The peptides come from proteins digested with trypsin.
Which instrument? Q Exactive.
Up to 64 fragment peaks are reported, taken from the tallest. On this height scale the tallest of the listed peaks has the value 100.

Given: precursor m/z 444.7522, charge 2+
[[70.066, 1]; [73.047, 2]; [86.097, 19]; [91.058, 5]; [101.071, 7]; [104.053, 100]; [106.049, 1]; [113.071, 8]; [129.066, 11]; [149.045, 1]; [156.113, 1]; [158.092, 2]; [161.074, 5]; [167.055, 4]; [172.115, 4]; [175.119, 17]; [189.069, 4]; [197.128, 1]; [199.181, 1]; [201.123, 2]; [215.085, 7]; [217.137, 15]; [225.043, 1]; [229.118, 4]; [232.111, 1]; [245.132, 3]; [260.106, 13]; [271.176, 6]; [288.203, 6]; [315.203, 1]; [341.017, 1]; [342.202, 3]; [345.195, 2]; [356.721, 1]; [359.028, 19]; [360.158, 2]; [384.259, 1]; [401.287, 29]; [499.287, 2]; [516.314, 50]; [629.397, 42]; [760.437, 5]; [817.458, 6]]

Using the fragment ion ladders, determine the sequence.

The uncharged mass of the precursor at m/z 444.7522 (2+) is 887.490 Da.

y ladder from the C-terminus, baseline water + proton = 19.018:
y1 175.119: +156.101 = R
y2 288.203: +113.084 = L/I
y3 401.287: +113.084 = L/I
y4 516.314: +115.027 = D
y5 629.397: +113.083 = L/I
y6 760.437: +131.040 = M
y7 817.458: +57.021 = G
Difference between MH+ and the last y ion: 71.04 = A

Stepping through the b ions from the N-terminus, beginning from a proton (1.007):
b? 129.066: +128.059 = perhaps Q, or A + G (order unknown)
b? 260.106: +131.040 = M

The matched sequence, AGMLDLLR, has a theoretical mass of 887.490 Da. The steps do not tell L from I, so the letters chosen there are not shown by the ladders.

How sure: 99%
Fragment matches: 86.10 [immonium L/I], 101.07 [a2], 104.05 [immonium M], 129.07 [b2], 158.09 [y1-NH3], 161.07 [internal GM-CO], 175.12 [y1], 189.07 [internal GM], 201.12 [internal LD-CO], 217.14 [internal ML-CO], 229.12 [internal LD], 232.11 [a3], 245.13 [internal ML], 260.11 [b3], 271.18 [y2-NH3], 288.20 [y2], 315.20 [y5^2+], 342.20 [internal LDL], 360.16 [internal MLD], 384.26 [y3-NH3], 401.29 [y3], 499.29 [y4-NH3], 516.31 [y4], 629.40 [y5], 760.44 [y6], 817.46 [y7]